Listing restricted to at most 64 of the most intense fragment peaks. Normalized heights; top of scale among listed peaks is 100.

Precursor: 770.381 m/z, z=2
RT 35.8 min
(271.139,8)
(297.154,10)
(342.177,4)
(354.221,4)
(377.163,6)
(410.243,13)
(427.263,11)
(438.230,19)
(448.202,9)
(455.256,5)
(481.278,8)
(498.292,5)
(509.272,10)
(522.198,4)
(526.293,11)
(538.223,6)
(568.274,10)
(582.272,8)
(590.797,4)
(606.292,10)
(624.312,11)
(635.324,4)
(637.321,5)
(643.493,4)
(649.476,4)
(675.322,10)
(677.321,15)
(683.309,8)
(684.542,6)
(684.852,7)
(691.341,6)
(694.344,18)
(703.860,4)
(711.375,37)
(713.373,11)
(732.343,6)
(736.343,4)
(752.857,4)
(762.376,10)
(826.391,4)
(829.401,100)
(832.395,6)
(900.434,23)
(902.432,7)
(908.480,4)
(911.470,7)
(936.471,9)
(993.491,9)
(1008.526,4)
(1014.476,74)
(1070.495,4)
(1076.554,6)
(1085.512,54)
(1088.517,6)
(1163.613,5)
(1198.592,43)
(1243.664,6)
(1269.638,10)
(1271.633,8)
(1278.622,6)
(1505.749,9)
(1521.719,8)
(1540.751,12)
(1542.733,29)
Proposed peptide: GNVALANAPGAGVADDK (0.99)
PTMs: none; Observed mass: 1538.747 Da
Marked peaks: 271.14 [b(3)] | 297.15 [int APGA] | 342.18 [b(4)] | 377.16 [y(3)] | 427.26 [a(5)] | 438.23 [b(5)-17] | 448.20 [y(4)] | 455.26 [b(5)] | 509.27 [b(6)-17] | 526.29 [b(6)] | 590.80 [y(13)-18(2+)] | 635.32 [y(14)(2+)] | 675.32 [y(7)] | 684.85 [y(15)(2+)] | 694.34 [b(8)-17] | 711.38 [b(8)] | 732.34 [y(8)] | 829.40 [y(9)] | 900.43 [y(10)] | 936.47 [b(11)] | 993.49 [b(12)] | 1014.48 [y(11)] | 1085.51 [y(12)] | 1163.61 [b(14)] | 1198.59 [y(13)] | 1269.64 [y(14)] | 1278.62 [b(15)]

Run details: The enzyme used for digestion was trypsin. Instrument: timsTOF Pro.